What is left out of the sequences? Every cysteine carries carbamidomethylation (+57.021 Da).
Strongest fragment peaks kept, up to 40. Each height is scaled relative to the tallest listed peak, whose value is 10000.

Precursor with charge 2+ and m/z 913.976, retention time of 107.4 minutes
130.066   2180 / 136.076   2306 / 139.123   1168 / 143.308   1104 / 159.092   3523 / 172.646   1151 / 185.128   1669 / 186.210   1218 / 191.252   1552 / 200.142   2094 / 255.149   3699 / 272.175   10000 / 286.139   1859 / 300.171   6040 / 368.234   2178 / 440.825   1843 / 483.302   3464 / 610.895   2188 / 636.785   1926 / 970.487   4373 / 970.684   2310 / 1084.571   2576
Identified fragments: 483.30 y4; 970.49 y9; 300.17 b2; 272.18 a2; 185.13 internal LA; 286.14 internal LGD; 159.09 imm W
Shortlist: {"WLLAEMLGDLSDSQLK[Label:13C(6)15N(2)]": 0.60}

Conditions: Source organism: Homo sapiens. Digest: trypsin. The instrument used was Q Exactive.